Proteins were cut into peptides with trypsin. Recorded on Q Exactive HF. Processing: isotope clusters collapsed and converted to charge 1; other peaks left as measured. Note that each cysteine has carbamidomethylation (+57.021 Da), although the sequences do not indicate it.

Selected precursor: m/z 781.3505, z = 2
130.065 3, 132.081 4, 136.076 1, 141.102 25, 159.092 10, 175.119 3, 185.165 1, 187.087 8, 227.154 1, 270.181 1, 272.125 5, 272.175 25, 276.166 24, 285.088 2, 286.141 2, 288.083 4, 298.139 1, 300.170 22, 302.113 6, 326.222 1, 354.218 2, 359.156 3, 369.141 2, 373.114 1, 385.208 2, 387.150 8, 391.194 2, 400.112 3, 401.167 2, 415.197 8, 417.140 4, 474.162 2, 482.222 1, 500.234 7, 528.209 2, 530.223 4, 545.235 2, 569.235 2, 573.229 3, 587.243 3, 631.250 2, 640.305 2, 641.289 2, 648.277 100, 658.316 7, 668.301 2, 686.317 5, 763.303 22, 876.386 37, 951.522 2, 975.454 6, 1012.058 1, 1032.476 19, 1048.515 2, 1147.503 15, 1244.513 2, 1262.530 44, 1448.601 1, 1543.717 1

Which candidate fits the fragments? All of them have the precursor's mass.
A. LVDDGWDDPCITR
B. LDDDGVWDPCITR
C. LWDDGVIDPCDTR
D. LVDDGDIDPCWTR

LWDDGVIDPCDTR (C). Looking at matched b and y ions, we get 6 for A, 3 for B, 16 for C and 4 for D.

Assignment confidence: 99%
Fragment ions:
- 159.092: imm(W)
- 175.119: y1+
- 270.181: GVI internal
- 272.125: DGV internal
- 272.175: a2+
- 276.166: y2+
- 288.083: DDG internal
- 300.170: b2+
- 302.113: WD internal
- 373.114: DPC internal
- 385.208: DGVI internal
- 387.150: DDGV internal
- 391.194: y3+
- 415.197: b3+
- 417.140: WDD internal
- 474.162: WDDG internal
- 530.223: b4+
- 569.235: b5-H2O+
- 587.243: b5+
- 631.250: y5-NH3+
- 648.277: y5+
- 658.316: a6+
- 668.301: b6-H2O+
- 686.317: b6+
- 763.303: y6+
- 876.386: y7+
- 975.454: y8+
- 1032.476: y9+
- 1147.503: y10+
- 1244.513: y11-H2O+
- 1262.530: y11+
- 1448.601: y12+